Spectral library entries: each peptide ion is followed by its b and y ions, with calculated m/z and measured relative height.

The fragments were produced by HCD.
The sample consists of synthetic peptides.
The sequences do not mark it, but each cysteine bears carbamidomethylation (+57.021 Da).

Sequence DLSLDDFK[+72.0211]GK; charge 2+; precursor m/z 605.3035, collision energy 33
147.1128 17 y(1)
204.1343 23 y(2)
229.1183 68 b(2)
316.1503 31 b(3)
404.2504 45 y(3)
429.2344 1 b(4)
447.7320 1 y(7)++
532.2507 3 b(9)++
544.2613 1 b(5)
551.3188 32 y(4)
666.3457 33 y(5)
781.3727 100 y(6)
894.4567 36 y(7)
981.4888 92 y(8)

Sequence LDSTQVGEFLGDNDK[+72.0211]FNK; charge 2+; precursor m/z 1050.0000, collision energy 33
147.1128 100 y(1)
229.1183 54 b(2)
261.1557 33 y(2)
316.1503 24 b(3)
408.2242 25 y(3)
608.3402 29 y(4)
723.3672 13 y(5)
846.3916 31 b(15)++
1009.4585 62 y(8)
1122.5426 37 y(9)
1269.6110 29 y(10)
1455.6750 37 y(12)

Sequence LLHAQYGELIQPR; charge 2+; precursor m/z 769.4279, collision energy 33
175.1190 13 y(1)
272.1717 14 y(2)
364.2343 50 b(3)
400.2303 11 y(3)
435.2714 17 b(4)
513.3143 4 y(4)
563.3300 9 b(5)
626.3984 10 y(5)
656.3439 65 y(11)++
712.8859 5 y(12)++
726.3933 22 b(6)
755.4410 5 y(6)
812.4625 35 y(7)
912.4574 4 b(8)
975.5258 58 y(8)
1025.5415 5 b(9)
1103.5844 73 y(9)
1138.6255 3 b(10)
1174.6215 100 y(10)
1311.6804 10 y(11)

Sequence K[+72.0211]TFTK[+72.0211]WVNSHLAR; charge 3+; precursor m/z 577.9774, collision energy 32
175.1190 71 y(1)
225.1234 5 b(3)++
246.1561 22 y(2)
248.6532 3 y(4)++
292.1692 7 y(5)++
302.1711 85 b(2)
349.1906 10 y(6)++
359.2401 33 y(3)
375.7053 2 b(5)++
398.7249 11 y(7)++
449.2395 40 b(3)
468.7449 6 b(6)++
491.7645 13 y(8)++
496.2990 22 y(4)
518.2791 100 b(7)++
550.2871 19 b(4)
575.3006 2 b(8)++
583.3311 51 y(5)
591.8226 40 y(9)++
642.3464 19 y(10)++
697.3740 84 y(6)
715.8806 32 y(11)++
750.4033 6 b(5)
766.4044 17 y(12)++
779.4066 19 b(12)++
796.4424 73 y(7)
982.5217 51 y(8)
1182.6378 5 y(9)
1283.6855 12 y(10)

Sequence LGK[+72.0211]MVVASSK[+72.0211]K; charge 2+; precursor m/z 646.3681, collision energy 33
147.1128 10 y(1)
171.1128 6 b(2)
347.2289 19 y(2)
371.2289 100 b(3)
434.2609 18 y(3)
502.2694 13 b(4)
521.2930 32 y(4)
561.3154 5 y(9)++
592.3301 57 y(5)
601.3378 9 b(5)
691.3985 79 y(6)
771.4433 1 b(7)
790.4669 76 y(7)
921.5074 72 y(8)
1121.6234 7 y(9)
1178.6449 28 y(10)

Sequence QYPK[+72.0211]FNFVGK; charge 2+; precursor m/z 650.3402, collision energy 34
147.1128 47 y(1)
204.1343 70 y(2)
292.1292 9 b(2)
303.2027 20 y(3)
450.2711 12 y(4)
504.7793 69 y(8)++
564.3140 21 y(5)
711.3824 38 y(6)
911.4985 14 y(7)
1008.5513 100 y(8)

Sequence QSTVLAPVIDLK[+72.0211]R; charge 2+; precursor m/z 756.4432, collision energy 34
175.1190 30 y(1)
216.0979 14 b(2)
317.1456 9 b(3)
375.2350 2 y(2)
416.2140 4 b(4)
456.7793 3 y(7)++
488.3191 15 y(3)
529.2980 2 b(5)
603.3461 3 y(4)
716.4301 5 y(5)
815.4985 4 y(6)
912.5513 100 y(7)
983.5884 54 y(8)
1096.6725 44 y(9)
1195.7408 13 y(10)
1296.7886 9 y(11)
1383.8206 1 y(12)

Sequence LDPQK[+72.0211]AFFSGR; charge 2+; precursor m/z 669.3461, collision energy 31
175.1190 12 y(1)
229.1183 8 b(2)
232.1404 6 y(2)
319.1725 12 y(3)
442.7349 2 y(7)++
454.2296 4 b(4)
466.2408 12 y(4)
506.7642 9 y(8)++
555.2905 100 y(9)++
582.2902 1 b(10)++
612.8040 1 y(10)++
613.3093 19 y(5)
654.3457 6 b(5)
684.3464 42 y(6)
725.3828 4 b(6)
872.4512 1 b(7)
884.4625 43 y(7)
1012.5211 12 y(8)
1019.5197 1 b(8)
1109.5739 12 y(9)
1224.6007 1 y(10)

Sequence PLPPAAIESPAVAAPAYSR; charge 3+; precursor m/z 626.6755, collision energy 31
175.1190 71 y(1)
211.1441 35 b(2)
297.1557 24 y(5)++
308.1969 4 b(3)
332.6743 1 y(6)++
405.2496 3 b(4)
425.2143 27 y(3)
476.2867 2 b(5)
496.2514 20 y(4)
501.7720 8 y(10)++
547.3239 31 b(6)
593.3042 100 y(5)
660.4079 21 b(7)
664.3413 49 y(6)
666.3513 9 y(13)++
735.3784 59 y(7)
737.3884 5 y(15)++
789.4505 9 b(8)
834.4412 56 y(17)++
834.4468 56 y(8)
905.4839 12 y(9)
1002.5367 24 y(10)
1044.5724 13 b(11)
1089.5687 13 y(11)
1218.6113 2 y(12)
1382.7678 1 b(15)

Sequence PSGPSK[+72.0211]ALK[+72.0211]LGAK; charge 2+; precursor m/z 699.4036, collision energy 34
147.1128 30 y(1)
185.0921 39 b(2)
218.1499 19 y(2)
242.1135 29 b(3)
275.1714 59 y(3)
339.1663 3 b(4)
388.2554 57 y(4)
426.1983 6 b(5)
486.8080 3 y(8)++
505.7795 4 b(9)++
530.3240 3 y(9)++
578.8505 56 y(10)++
588.3715 49 y(5)
607.3611 29 y(11)++
626.3508 2 b(12)++
650.8772 7 y(12)++
697.3515 13 b(7)
701.4556 54 y(6)
772.4927 100 y(7)
810.4356 15 b(8)
972.6088 39 y(8)
1010.5517 13 b(9)
1059.6409 39 y(9)
1123.6357 6 b(10)
1156.6936 33 y(10)
1180.6572 3 b(11)
1213.7151 50 y(11)
1251.6943 2 b(12)
1300.7471 52 y(12)

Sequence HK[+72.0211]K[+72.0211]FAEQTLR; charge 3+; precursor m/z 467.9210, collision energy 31
175.1190 100 y(1)
259.1583 1 y(4)++
269.6528 84 b(3)++
288.2030 19 y(2)
338.1823 48 b(2)
378.7056 5 b(5)++
389.2507 79 y(3)
432.7323 1 y(7)++
443.2269 3 b(6)++
517.3093 84 y(4)
532.7904 2 y(8)++
538.2984 69 b(3)
557.7800 3 b(8)++
646.3519 79 y(5)
685.3668 84 b(4)
717.3890 31 y(6)
756.4039 31 b(5)
864.4574 6 y(7)
885.4465 11 b(6)